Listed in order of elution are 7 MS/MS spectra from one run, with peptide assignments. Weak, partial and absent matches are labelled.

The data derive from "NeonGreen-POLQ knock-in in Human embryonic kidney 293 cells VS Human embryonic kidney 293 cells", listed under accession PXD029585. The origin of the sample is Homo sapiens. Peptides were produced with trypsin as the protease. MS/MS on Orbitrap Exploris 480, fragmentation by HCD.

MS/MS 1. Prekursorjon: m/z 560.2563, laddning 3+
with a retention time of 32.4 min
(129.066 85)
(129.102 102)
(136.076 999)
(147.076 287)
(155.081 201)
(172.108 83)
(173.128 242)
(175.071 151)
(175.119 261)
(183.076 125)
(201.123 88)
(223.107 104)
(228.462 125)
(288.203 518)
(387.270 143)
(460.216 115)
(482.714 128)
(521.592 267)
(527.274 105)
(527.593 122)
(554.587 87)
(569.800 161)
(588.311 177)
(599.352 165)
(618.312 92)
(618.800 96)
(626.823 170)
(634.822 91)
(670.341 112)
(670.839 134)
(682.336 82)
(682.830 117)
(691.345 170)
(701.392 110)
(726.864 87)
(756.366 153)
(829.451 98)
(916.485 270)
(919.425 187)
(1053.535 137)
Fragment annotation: 175.12 [y1], 288.20 [y2], 387.27 [y3], 599.35 [y5], 569.80 [y11-H3PO4++], 626.82 [y12-H3PO4++], 691.35 [y13-H3PO4++], 726.86 [y14-H3PO4++], 183.08 [b2-NH3], 172.11 [a2], 527.59 [parent-H3PO4+++]
Best candidate: QAENGERAGS[+79.9663]PDVLR
Confidence: 95%
Runners-up: -
Formula: C64H108N23O28P
Share of listed intensity explained: 29%
Residues the ladder does not order: Q1-S10, P11-D12

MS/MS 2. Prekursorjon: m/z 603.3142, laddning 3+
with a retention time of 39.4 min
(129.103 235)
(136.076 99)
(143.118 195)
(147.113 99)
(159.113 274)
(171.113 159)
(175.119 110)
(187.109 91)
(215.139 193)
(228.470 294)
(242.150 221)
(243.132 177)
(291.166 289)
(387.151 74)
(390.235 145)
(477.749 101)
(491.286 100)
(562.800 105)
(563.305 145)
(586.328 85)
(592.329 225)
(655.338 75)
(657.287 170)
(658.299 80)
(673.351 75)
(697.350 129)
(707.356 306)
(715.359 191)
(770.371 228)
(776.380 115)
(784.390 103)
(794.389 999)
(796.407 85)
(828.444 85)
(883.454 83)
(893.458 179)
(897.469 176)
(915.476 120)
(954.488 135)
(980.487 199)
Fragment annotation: 147.11 [y1], 291.17 [y3], 390.24 [y4], 491.29 [y5], 592.33 [y6], 707.36 [y7], 794.39 [y8], 893.46 [y9], 980.49 [y10], 243.13 [b2], 715.36 [b7], 828.44 [b8], 915.48 [b9], 129.10 [y1-H2O], 187.11 [y4-NH3++], 776.38 [y8-H2O], 697.35 [b7-H2O], 897.47 [b9-H2O], 215.14 [a2]
Best candidate: IEAKN[+0.9840]GTLSVSDTTVGSK
Confidence: 90%
Runners-up: -
Formula: C75H130N20O31
Share of listed intensity explained: 58%
Residues the ladder does not order: I1-E2, A3-T7, G16-S17

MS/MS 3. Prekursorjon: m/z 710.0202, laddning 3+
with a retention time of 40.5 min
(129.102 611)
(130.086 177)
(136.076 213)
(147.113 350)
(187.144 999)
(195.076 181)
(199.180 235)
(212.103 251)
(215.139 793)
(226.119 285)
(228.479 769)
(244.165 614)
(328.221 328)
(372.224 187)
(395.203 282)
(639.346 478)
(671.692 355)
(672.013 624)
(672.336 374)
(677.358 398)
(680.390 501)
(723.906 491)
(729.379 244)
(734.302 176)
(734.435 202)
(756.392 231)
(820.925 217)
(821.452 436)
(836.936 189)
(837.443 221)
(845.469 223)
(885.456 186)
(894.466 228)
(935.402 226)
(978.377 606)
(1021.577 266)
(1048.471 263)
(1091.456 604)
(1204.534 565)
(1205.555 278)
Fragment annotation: 147.11 [y1], 244.17 [y2], 729.38 [y13++], 836.94 [y15++], 894.47 [y16++], 212.10 [b2], 129.10 [y1-H2O], 130.09 [y1-NH3], 734.44 [y7-H3PO4], 821.45 [y8-H3PO4], 1021.58 [y10-H3PO4], 672.34 [y12-NH3++], 680.39 [y13-H3PO4++], 723.91 [y14-H3PO4++], 845.47 [y16-H3PO4++], 885.46 [y16-H2O++], 195.08 [b2-NH3], 677.36 [parent-H3PO4+++], 837.44 [y15++ M+1]
Best candidate: NPEDKSPQLSLSPRPAS[+79.9663]PK
Confidence: 85%
Runners-up: other (confidence 15%)
Formula: C88H147N26O33P
Share of listed intensity explained: 41%
Residues the ladder does not order: N1-P2, K5-S6, P7-S17

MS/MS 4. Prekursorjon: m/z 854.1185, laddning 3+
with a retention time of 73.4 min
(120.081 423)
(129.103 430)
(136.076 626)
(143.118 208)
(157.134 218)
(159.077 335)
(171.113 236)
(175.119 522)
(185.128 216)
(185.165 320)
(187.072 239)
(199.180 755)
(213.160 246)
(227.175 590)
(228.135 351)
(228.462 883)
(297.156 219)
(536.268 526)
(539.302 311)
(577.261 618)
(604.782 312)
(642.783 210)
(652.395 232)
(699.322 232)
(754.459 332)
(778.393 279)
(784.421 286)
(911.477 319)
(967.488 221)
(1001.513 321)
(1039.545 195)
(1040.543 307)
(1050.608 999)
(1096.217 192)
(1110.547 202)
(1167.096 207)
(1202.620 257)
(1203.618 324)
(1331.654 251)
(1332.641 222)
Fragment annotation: 175.12 [y1], 539.30 [y4], 652.40 [y5], 911.48 [y7], 1039.55 [y8], 1202.62 [y9], 1331.65 [y10], 227.18 [b2], 1001.51 [b9], 199.18 [a2], 136.08 [Y immonium], 1040.54 [y8 M+1], 1203.62 [y9 M+1]
Best candidate: LILSSKDDEIIEYQQMLHNLR picked at isotope +2
Confidence: 90%
Runners-up: -
Formula: C112H184N30O36S
Share of listed intensity explained: 35%
Residues the ladder does not order: L3-E9, Q15-M16, H18-L20

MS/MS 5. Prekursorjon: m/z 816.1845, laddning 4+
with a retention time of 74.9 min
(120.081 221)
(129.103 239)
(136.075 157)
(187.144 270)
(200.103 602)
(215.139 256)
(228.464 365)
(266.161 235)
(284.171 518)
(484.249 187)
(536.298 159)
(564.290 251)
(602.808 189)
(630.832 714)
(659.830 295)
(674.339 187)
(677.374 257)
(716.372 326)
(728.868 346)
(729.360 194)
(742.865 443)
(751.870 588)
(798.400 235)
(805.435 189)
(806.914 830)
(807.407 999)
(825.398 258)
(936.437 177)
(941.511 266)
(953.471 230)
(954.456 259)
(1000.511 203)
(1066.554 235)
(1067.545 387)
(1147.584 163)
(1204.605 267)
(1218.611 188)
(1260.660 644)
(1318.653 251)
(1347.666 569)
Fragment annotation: 1260.66 [y11], 630.83 [y11++], 941.51 [y17++], 215.14 [b2], 187.14 [a2], 120.08 [F immonium]
Best candidate: LTSTAGVQEELHLPLNSPLPGSELTKEPFR picked at isotope +1
Confidence: 60%
Runners-up: other (confidence 40%)

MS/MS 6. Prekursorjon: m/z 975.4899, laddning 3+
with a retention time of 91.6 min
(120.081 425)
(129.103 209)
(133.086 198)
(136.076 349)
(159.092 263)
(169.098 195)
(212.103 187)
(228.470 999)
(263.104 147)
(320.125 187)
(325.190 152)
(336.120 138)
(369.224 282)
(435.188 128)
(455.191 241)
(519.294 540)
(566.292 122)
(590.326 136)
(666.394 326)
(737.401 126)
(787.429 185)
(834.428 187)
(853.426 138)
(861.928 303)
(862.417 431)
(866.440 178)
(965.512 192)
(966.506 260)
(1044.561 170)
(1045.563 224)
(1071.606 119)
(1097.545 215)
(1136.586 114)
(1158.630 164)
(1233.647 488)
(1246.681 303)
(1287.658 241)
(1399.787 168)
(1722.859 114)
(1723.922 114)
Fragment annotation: 519.29 [y4], 590.33 [y5], 737.40 [y6], 866.44 [y7], 965.51 [y8], 1246.68 [y11], 263.10 [b2], 320.13 [b3], 129.10 [y1-H2O], 853.43 [y15-H2O++], 336.12 [internal-DGY], 435.19 [internal-DGYV], 120.08 [F immonium], 136.08 [Y immonium]
Best candidate: FDGYVFLDNKGQEYPAIVEFAPFQK picked at isotope +2
Confidence: 85%
Runners-up: other (confidence 15%)
Formula: C140H196N30O39
Share of listed intensity explained: 33%
Residues the ladder does not order: F1-D2, Y4-Y14, P15-I17, P22-K25

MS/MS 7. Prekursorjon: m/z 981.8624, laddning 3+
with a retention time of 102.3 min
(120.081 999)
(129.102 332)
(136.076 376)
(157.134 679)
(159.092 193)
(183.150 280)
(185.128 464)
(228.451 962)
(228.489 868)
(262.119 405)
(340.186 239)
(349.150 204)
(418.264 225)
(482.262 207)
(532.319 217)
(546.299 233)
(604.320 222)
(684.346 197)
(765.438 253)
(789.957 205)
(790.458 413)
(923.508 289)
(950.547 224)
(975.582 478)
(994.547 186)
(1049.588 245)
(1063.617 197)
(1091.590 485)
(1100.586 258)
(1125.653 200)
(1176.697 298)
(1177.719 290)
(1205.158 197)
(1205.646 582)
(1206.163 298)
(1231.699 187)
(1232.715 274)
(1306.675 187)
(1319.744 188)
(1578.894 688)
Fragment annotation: 418.26 [y4], 975.58 [y9], 1231.70 [y11], 1578.89 [y14], 789.96 [y14++], 1205.16 [y22++], 185.13 [b2], 129.10 [y1-H2O], 157.13 [a2], 340.19 [internal-PLE], 349.15 [internal-FNS], 482.26 [internal-PLEAA], 604.32 [internal-PHLQQ], 120.08 [F immonium], 790.46 [y14++ M+1]
Best candidate: AIFNSPLEAAMAFPHLQQPSFLLASLK picked at isotope +2
Confidence: 60%
Runners-up: other (confidence 40%)